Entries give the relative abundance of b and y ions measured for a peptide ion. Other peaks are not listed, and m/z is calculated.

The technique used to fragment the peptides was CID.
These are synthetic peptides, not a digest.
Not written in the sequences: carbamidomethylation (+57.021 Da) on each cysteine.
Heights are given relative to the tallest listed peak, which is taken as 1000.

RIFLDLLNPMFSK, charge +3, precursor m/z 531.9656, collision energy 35
m=191.110 h=3 (y3++)
m=209.134 h=1 (b3++)
m=234.145 h=35 (y2)
m=270.192 h=10 (b2)
m=305.157 h=166 (y5++)
m=323.190 h=7 (b5++)
m=362.178 h=272 (y6++)
m=379.732 h=226 (b6++)
m=381.213 h=67 (y3)
m=417.261 h=42 (b3)
m=418.720 h=175 (y7++)
m=436.274 h=875 (b7++)
m=475.262 h=50 (y8++)
m=493.295 h=594 (b8++)
m=512.254 h=53 (y4)
m=530.345 h=1 (b4)
m=541.821 h=26 (b9++)
m=589.318 h=4 (y10++)
m=607.342 h=45 (b10++)
m=609.307 h=850 (y5)
m=645.372 h=250 (b5)
m=680.876 h=79 (b11++)
m=719.394 h=5 (y12++)
m=723.349 h=1000 (y6)
m=724.392 h=494 (b12++)
m=758.456 h=833 (b6)
m=836.433 h=118 (y7)
m=871.540 h=213 (b7)
m=949.518 h=7 (y8)
m=985.583 h=57 (b8)
m=1064.544 h=2 (y9)
m=1177.629 h=1 (y10)
m=1213.676 h=1 (b10)

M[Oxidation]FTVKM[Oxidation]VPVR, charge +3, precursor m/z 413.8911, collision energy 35
m=175.119 h=34 (y1)
m=186.124 h=71 (y3++)
m=235.658 h=5 (y4++)
m=274.187 h=37 (y2)
m=295.111 h=168 (b2)
m=309.176 h=97 (y5++)
m=312.165 h=11 (b5++)
m=371.240 h=1000 (y3)
m=373.223 h=149 (y6++)
m=385.682 h=52 (b6++)
m=396.159 h=77 (b3)
m=422.757 h=70 (y7++)
m=435.217 h=192 (b7++)
m=470.309 h=122 (y4)
m=473.281 h=648 (y8++)
m=483.743 h=7 (b8++)
m=495.227 h=39 (b4)
m=533.277 h=10 (b9++)
m=546.815 h=128 (y9++)
m=617.344 h=45 (y5)
m=623.322 h=82 (b5)
m=745.439 h=10 (y6)
m=770.358 h=62 (b6)
m=869.426 h=16 (b7)

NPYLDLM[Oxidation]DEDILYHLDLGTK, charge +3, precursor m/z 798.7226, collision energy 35
m=248.160 h=4 (y2)
m=267.150 h=1 (y5++)
m=305.182 h=12 (y3)
m=375.166 h=79 (b3)
m=392.222 h=39 (y7++)
m=418.266 h=118 (y4)
m=473.753 h=34 (y8++)
m=488.250 h=48 (b4)
m=530.295 h=29 (y9++)
m=533.293 h=40 (y5)
m=586.837 h=96 (y10++)
m=603.277 h=40 (b5)
m=644.351 h=45 (y11++)
m=646.377 h=51 (y6)
m=708.872 h=51 (y12++)
m=716.361 h=36 (b6)
m=766.386 h=177 (y13++)
m=783.436 h=127 (y7)
m=839.903 h=221 (y14++)
m=863.397 h=16 (b7)
m=874.895 h=16 (b14++)
m=896.445 h=262 (y15++)
m=946.499 h=136 (y8)
m=953.959 h=1000 (y16++)
m=978.424 h=101 (b8)
m=988.951 h=123 (b16++)
m=1010.501 h=800 (y17++)
m=1045.493 h=16 (b17++)
m=1059.583 h=93 (y9)
m=1074.004 h=6 (b18++)
m=1092.032 h=310 (y18++)
m=1107.466 h=12 (b9)
m=1124.528 h=26 (b19++)
m=1140.559 h=21 (y19++)
m=1172.667 h=16 (y10)
m=1222.493 h=48 (b10)
m=1287.694 h=13 (y11)
m=1335.577 h=30 (b11)
m=1416.737 h=7 (y12)
m=1448.661 h=7 (b12)
m=1531.764 h=7 (y13)
m=1611.725 h=5 (b13)
m=1678.799 h=3 (y14)

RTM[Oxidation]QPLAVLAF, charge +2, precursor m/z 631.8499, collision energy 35
m=237.123 h=29 (y2)
m=258.156 h=1 (b2)
m=350.207 h=37 (y3)
m=372.197 h=2 (b6++)
m=405.191 h=5 (b3)
m=407.716 h=8 (b7++)
m=449.276 h=17 (y4)
m=457.250 h=83 (b8++)
m=513.792 h=327 (b9++)
m=520.313 h=7 (y5)
m=533.250 h=17 (b4)
m=549.310 h=1000 (b10++)
m=730.450 h=8 (y7)
m=743.387 h=11 (b6)
m=814.424 h=37 (b7)
m=858.508 h=2 (y8)
m=913.492 h=104 (b8)
m=1005.544 h=2 (y9)
m=1026.576 h=58 (b9)
m=1097.614 h=16 (b10)

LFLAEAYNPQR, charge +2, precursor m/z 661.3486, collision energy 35
m=261.160 h=283 (b2)
m=303.178 h=25 (y2)
m=374.244 h=227 (b3)
m=400.230 h=1000 (y3)
m=439.212 h=11 (y7++)
m=445.281 h=216 (b4)
m=474.730 h=20 (y8++)
m=514.273 h=902 (y4)
m=531.272 h=304 (y9++)
m=574.324 h=273 (b5)
m=604.807 h=84 (y10++)
m=645.361 h=529 (b6)
m=677.337 h=968 (y5)
m=748.374 h=751 (y6)
m=808.424 h=571 (b7)
m=877.416 h=740 (y7)
m=922.467 h=541 (b8)
m=948.453 h=609 (y8)
m=1019.520 h=33 (b9)
m=1061.537 h=427 (y9)
m=1147.578 h=125 (b10)
m=1208.606 h=6 (y10)

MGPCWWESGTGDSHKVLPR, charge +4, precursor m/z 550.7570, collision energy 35
m=175.119 h=28 (y1)
m=189.069 h=18 (b2)
m=193.132 h=1 (y3++)
m=272.172 h=34 (y2)
m=279.508 h=19 (y7+++)
m=286.122 h=22 (b3)
m=306.713 h=20 (y5++)
m=336.858 h=6 (y9+++)
m=370.540 h=67 (y10+++)
m=375.243 h=38 (y6++)
m=385.256 h=61 (y3)
m=389.547 h=66 (y11+++)
m=418.558 h=612 (y12+++)
m=418.759 h=612 (y7++)
m=446.153 h=395 (b4)
m=461.572 h=177 (y13+++)
m=476.272 h=99 (y8++)
m=484.324 h=130 (y4)
m=504.783 h=289 (y9++)
m=523.599 h=358 (y14+++)
m=555.307 h=28 (y10++)
m=583.817 h=562 (y11++)
m=585.625 h=235 (y15+++)
m=612.419 h=122 (y5)
m=627.333 h=1000 (y12++)
m=632.232 h=451 (b5)
m=638.969 h=29 (y16+++)
m=643.619 h=25 (b17+++)
m=690.327 h=223 (y18+++)
m=691.855 h=341 (y13++)
m=749.478 h=29 (y6)
m=794.801 h=24 (b14++)
m=818.311 h=392 (b6)
m=836.510 h=6 (y7)
m=858.848 h=48 (b15++)
m=908.383 h=7 (b16++)
m=947.354 h=175 (b7)
m=951.537 h=9 (y8)
m=964.925 h=5 (b17++)
m=1006.476 h=4 (y17++)
m=1008.559 h=2 (y9)
m=1013.451 h=2 (b18++)
m=1034.386 h=13 (b8)
m=1091.407 h=15 (b9)

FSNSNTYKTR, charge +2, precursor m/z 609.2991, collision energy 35
m=175.119 h=35 (y1)
m=235.108 h=79 (b2)
m=276.167 h=278 (y2)
m=349.151 h=67 (b3)
m=391.711 h=35 (y6++)
m=404.262 h=235 (y3)
m=435.227 h=165 (y7++)
m=436.183 h=37 (b4)
m=492.249 h=703 (y8++)
m=522.243 h=134 (b9++)
m=535.765 h=1000 (y9++)
m=550.226 h=140 (b5)
m=567.325 h=573 (y4)
m=651.273 h=28 (b6)
m=668.373 h=429 (y5)
m=782.416 h=442 (y6)
m=814.337 h=63 (b7)
m=869.448 h=439 (y7)
m=942.432 h=53 (b8)
m=983.490 h=266 (y8)
m=1043.479 h=201 (b9)
m=1070.522 h=154 (y9)

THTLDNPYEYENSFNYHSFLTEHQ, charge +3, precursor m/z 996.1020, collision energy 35
m=284.135 h=24 (y2)
m=314.158 h=13 (y5++)
m=340.162 h=113 (b3)
m=390.188 h=27 (b7++)
m=413.178 h=60 (y3)
m=453.246 h=34 (b4)
m=499.738 h=86 (y8++)
m=514.226 h=206 (y4)
m=536.241 h=29 (b9++)
m=568.273 h=288 (b5)
m=627.310 h=134 (y5)
m=638.291 h=111 (y10++)
m=682.294 h=427 (b11++)
m=682.315 h=427 (b6)
m=755.341 h=278 (y12++)
m=774.378 h=361 (y6)
m=779.368 h=58 (b7)
m=782.831 h=87 (b13++)
m=812.363 h=269 (y13++)
m=856.365 h=11 (b14++)
m=861.410 h=529 (y7)
m=942.432 h=414 (b8)
m=998.469 h=85 (y8)
m=1022.937 h=187 (y16++)
m=1071.474 h=229 (b9)
m=1104.469 h=64 (y17++)
m=1106.964 h=48 (b18++)
m=1161.532 h=180 (y9)
m=1234.537 h=62 (b10)
m=1267.530 h=1000 (y20++)
m=1275.575 h=283 (y10)
m=1363.580 h=97 (b11)
m=1422.644 h=160 (y11)
m=1443.125 h=31 (y23++)
m=1477.623 h=69 (b12)
m=1509.676 h=139 (y12)
m=1564.655 h=16 (b13)
m=1623.719 h=136 (y13)
m=1711.724 h=7 (b14)
m=1752.761 h=77 (y14)
m=1825.766 h=9 (b15)
m=1915.825 h=42 (y15)
m=1988.830 h=38 (b16)

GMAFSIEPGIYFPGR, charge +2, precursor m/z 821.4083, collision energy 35
m=232.140 h=1 (y2)
m=260.106 h=9 (b3)
m=329.193 h=101 (y3)
m=405.219 h=1 (y7++)
m=407.175 h=17 (b4)
m=453.745 h=7 (y8++)
m=476.262 h=146 (y4)
m=494.207 h=20 (b5)
m=518.267 h=12 (y9++)
m=607.291 h=58 (b6)
m=618.325 h=5 (y11++)
m=639.325 h=181 (y5)
m=691.859 h=52 (y12++)
m=727.377 h=29 (y13++)
m=736.333 h=155 (b7)
m=752.409 h=21 (y6)
m=809.430 h=17 (y7)
m=833.386 h=6 (b8)
m=890.408 h=12 (b9)
m=906.483 h=1000 (y8)
m=1003.492 h=119 (b10)
m=1035.526 h=471 (y9)
m=1148.610 h=129 (y10)
m=1166.555 h=113 (b11)
m=1235.642 h=118 (y11)
m=1313.623 h=128 (b12)
m=1382.710 h=10 (y12)
m=1410.676 h=4 (b13)
m=1453.747 h=3 (y13)
m=1467.698 h=5 (b14)